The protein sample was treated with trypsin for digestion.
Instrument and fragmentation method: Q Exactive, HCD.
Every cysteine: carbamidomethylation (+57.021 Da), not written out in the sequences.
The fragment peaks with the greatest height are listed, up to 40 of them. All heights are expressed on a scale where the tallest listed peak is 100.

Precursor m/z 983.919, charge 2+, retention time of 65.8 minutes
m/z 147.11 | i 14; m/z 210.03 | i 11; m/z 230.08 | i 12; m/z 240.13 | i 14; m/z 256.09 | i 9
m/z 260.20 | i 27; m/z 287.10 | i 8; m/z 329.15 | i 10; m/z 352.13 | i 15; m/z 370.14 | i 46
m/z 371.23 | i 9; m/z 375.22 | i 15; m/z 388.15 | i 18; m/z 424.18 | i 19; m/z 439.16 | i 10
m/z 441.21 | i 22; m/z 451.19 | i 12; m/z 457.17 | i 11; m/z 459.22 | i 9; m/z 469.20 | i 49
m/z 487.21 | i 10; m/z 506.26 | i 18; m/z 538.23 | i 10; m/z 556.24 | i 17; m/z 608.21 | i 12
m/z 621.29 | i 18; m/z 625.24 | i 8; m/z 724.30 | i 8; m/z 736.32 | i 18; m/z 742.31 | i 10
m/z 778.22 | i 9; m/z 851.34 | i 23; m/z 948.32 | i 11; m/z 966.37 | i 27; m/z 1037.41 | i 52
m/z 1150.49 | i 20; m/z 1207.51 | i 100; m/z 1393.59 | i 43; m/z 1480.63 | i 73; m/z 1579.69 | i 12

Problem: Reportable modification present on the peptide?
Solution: No, none to report.

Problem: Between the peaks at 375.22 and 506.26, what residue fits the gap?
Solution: gap=131.04; residue=methionine (M); residue mass=131.04

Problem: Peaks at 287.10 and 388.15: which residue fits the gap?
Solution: The spacing comes out at 101.05. That corresponds to threonine (T), residue mass 101.05.

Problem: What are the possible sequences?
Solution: GGDGTVSWGLADDDDMDLK [99%]

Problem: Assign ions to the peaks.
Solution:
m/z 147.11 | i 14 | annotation y1; m/z 210.03 | i 11 | annotation unknown; m/z 230.08 | i 12 | annotation b3; m/z 240.13 | i 14 | annotation unknown; m/z 256.09 | i 9 | annotation unknown
m/z 260.20 | i 27 | annotation y2; m/z 287.10 | i 8 | annotation b4; m/z 329.15 | i 10 | annotation unknown; m/z 352.13 | i 15 | annotation unknown; m/z 370.14 | i 46 | annotation b5-H2O
m/z 371.23 | i 9 | annotation unknown; m/z 375.22 | i 15 | annotation y3; m/z 388.15 | i 18 | annotation b5; m/z 424.18 | i 19 | annotation unknown; m/z 439.16 | i 10 | annotation unknown
m/z 441.21 | i 22 | annotation unknown; m/z 451.19 | i 12 | annotation unknown; m/z 457.17 | i 11 | annotation unknown; m/z 459.22 | i 9 | annotation a6; m/z 469.20 | i 49 | annotation b6-H2O
m/z 487.21 | i 10 | annotation b6; m/z 506.26 | i 18 | annotation y4; m/z 538.23 | i 10 | annotation unknown; m/z 556.24 | i 17 | annotation b7-H2O; m/z 608.21 | i 12 | annotation unknown
m/z 621.29 | i 18 | annotation y5; m/z 625.24 | i 8 | annotation unknown; m/z 724.30 | i 8 | annotation unknown; m/z 736.32 | i 18 | annotation y6; m/z 742.31 | i 10 | annotation b8-H2O
m/z 778.22 | i 9 | annotation unknown; m/z 851.34 | i 23 | annotation y7; m/z 948.32 | i 11 | annotation unknown; m/z 966.37 | i 27 | annotation y8; m/z 1037.41 | i 52 | annotation y9
m/z 1150.49 | i 20 | annotation y10; m/z 1207.51 | i 100 | annotation y11; m/z 1393.59 | i 43 | annotation y12; m/z 1480.63 | i 73 | annotation y13; m/z 1579.69 | i 12 | annotation y14